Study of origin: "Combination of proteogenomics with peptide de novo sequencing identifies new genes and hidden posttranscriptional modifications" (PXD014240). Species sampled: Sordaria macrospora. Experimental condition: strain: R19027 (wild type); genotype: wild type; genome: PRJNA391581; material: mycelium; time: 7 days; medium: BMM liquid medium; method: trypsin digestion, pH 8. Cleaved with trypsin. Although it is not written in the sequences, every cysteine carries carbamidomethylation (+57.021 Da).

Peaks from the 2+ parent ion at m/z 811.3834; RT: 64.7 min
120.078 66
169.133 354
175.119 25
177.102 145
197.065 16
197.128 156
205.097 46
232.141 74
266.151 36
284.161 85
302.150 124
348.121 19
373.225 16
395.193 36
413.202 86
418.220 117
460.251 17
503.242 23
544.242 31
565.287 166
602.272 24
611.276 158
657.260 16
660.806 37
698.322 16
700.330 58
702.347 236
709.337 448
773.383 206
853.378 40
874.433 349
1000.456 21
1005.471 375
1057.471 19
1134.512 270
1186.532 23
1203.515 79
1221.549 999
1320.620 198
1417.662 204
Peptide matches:
- GFPVSEMTAHFWGR | 99%
PTMs: none
Elemental formula: C75H104N20O19S
Mass error: +0.9 ppm
Intensity explained: 95%
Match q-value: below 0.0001
Protein match: Lincomycin-condensing protein lmbA (SMACR_04456, A0A8S8ZUP2)
Position in protein: 168-181
Species: Sordaria macrospora
Precursor neutral mass: 1620.752 Da
Order not fixed by the main ion series: G1-F2
Fragment assignments: 120.078 -> Imm-F | 169.133 -> int. PV-CO | 175.119 -> y1 | 177.102 -> a2 | 197.128 -> int. PV | 205.097 -> b2 | 232.141 -> y2 | 266.151 -> int. PVS-H2O | 284.161 -> int. PVS | 302.150 -> b3 | 348.121 -> int. SEM | 413.202 -> int. PVSE | 418.220 -> y3 | 503.242 -> y8²⁺ | 544.242 -> int. PVSEM | 565.287 -> y4 | 602.272 -> y10-H2O²⁺ | 611.276 -> y10²⁺ | 660.806 -> y11²⁺ | 700.330 -> y12-H2O²⁺ | 702.347 -> y5 | 709.337 -> y12²⁺ | 773.383 -> y6 | 874.433 -> y7 | 1005.471 -> y8 | 1057.471 -> b10 | 1134.512 -> y9 | 1186.532 -> b11-H2O | 1221.549 -> y10 | 1320.620 -> y11 | 1417.662 -> y12